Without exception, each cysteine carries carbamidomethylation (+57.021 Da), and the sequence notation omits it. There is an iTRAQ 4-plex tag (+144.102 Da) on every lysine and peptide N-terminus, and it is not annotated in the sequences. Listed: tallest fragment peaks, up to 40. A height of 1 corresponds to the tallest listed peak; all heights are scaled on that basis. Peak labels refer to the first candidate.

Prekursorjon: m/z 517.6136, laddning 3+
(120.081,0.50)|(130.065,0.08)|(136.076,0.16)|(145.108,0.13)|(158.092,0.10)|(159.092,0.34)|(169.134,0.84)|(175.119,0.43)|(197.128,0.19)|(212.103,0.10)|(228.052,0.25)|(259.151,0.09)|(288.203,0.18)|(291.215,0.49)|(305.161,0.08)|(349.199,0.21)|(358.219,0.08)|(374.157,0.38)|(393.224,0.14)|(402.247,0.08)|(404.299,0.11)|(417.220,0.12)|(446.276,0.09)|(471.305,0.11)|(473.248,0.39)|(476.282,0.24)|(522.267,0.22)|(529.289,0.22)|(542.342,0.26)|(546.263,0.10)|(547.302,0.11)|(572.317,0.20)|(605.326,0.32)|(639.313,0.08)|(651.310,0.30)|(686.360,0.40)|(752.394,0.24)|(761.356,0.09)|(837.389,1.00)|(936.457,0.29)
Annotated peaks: 175.119: y1 +R, 288.203: y2 +I, 476.282: y4 +ST, 605.326: y5 +E, 752.394: y6 +F, 259.151: b1 +N, 358.219: b2 +V, 473.248: b3 +D, 572.317: b4 +V, 686.360: b5 +N, 158.092: y1-NH3, 120.081: imm. F, 145.108: whole tag
Ranking:
#1 NVDVNLFESTIR: 99%
Mods: only the fixed ones; Chemical formula: C65[13C]3H111N18[15N]O22; Calculated monoisotopic mass: 1549.8222 Da; Bond coverage: 10 of 11; Species: Mus musculus; Precursor neutral mass: 1549.819 Da

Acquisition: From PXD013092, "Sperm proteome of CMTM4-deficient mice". The sample was taken from Mus musculus. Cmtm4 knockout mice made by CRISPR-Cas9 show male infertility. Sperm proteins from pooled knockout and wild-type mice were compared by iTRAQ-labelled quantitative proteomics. Sample details: material: sperm; itraq mix: Cmtm4 knockout and wild type. Proteins were cut into peptides with trypsin. Mass spectrometer used: Q Exactive.